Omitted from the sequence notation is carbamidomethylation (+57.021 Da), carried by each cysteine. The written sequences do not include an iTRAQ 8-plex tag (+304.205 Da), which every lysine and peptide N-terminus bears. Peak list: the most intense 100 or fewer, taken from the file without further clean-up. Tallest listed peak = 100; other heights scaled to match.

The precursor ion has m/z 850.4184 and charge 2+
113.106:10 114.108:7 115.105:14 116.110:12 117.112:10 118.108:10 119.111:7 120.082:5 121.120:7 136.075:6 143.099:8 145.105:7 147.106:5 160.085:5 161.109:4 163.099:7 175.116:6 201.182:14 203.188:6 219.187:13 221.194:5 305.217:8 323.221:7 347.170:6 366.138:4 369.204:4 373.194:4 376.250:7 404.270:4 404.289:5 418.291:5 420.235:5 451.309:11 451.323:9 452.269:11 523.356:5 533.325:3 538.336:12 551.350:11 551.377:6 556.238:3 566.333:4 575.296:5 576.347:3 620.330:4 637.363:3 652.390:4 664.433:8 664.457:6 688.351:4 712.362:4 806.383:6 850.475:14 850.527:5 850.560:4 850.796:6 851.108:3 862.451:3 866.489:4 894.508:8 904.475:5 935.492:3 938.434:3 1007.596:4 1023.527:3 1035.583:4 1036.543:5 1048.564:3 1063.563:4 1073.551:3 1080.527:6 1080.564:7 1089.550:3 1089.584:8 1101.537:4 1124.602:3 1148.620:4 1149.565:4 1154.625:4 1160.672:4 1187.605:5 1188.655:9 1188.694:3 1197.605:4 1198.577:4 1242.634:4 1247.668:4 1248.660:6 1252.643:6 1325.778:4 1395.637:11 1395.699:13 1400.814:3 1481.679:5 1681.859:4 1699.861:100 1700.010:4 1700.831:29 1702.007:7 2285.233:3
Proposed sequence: AEDGEVWTFSVR
Confidence in the match: fairly high, 90%
Chemical formula: C69[13C]7H114N19[15N]O24 | Theoretical neutral mass: 1698.8520 Da | Matched intensity: 30% | Neutral mass: 1698.822 Da | Order taken from the database: E2-D3, V6-V11
Annotation: 175.116 is y1, 1023.527 is y8, 1080.564 is y9, 376.250 is b1, 620.330 is b3, 806.383 is b5, 1699.861 is p, 113.106 is reporter ion, 114.108 is reporter ion, 115.105 is reporter ion, 116.110 is reporter ion, 117.112 is reporter ion, 118.108 is reporter ion, 119.111 is reporter ion, 121.120 is reporter ion

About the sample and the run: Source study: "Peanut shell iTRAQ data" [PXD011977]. Species sampled: Arachis hypogaea. Sample details: run type: fraction series; material: shell; extract: high-pH reversed-phase peptide fraction; itraq channels: mixed treatment conditions. enzyme=trypsin. The instrument in this experiment was TripleTOF 5600.